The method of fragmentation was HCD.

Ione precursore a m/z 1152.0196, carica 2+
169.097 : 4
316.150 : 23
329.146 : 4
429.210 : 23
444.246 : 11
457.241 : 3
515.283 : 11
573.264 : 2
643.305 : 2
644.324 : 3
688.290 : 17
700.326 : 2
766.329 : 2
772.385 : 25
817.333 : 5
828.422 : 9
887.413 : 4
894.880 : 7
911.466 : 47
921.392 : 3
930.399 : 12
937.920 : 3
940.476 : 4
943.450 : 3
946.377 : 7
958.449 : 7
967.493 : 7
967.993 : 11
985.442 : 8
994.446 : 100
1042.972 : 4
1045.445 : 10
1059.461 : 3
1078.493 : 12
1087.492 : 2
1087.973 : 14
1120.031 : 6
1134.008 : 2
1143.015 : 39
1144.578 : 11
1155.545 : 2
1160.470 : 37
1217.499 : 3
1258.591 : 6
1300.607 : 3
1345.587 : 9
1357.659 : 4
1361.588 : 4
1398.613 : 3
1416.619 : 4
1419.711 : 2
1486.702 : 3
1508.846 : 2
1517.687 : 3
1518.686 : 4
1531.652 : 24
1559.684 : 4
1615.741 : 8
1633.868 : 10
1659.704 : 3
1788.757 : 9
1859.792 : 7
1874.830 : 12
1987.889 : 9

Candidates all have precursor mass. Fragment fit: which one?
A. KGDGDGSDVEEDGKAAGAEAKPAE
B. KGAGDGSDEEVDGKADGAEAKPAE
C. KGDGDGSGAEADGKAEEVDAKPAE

B. How many b and y ions does each candidate match? 19 for A, 36 for B and 14 for C.

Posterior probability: 0.99
Ions assigned:
169.097  b2-NH3
316.150  y3
329.146  GAEA internal
429.210  b5
444.246  y4
515.283  y5
573.264  b7
644.324  y6
688.290  b8
766.329  b16(2+)
772.385  y8
817.333  b9
887.413  y9
894.880  b19(2+)
921.392  b20-H2O(2+)
930.399  b20(2+)
937.920  y19(2+)
946.377  b10
958.449  y10
985.442  b21-H2O(2+)
994.446  b21(2+)
1042.972  b22(2+)
1045.445  b11
1059.461  y22(2+)
1078.493  b23(2+)
1087.973  y23(2+)
1143.015  prec-H2O(2+)
1160.470  b12
1217.499  b13
1258.591  y13
1345.587  b14
1357.659  y14
1398.613  b15-H2O
1416.619  b15
1486.702  y15
1531.652  b16
1615.741  y16
1659.704  b18
1788.757  b19
1859.792  b20
1874.830  y19
1987.889  b21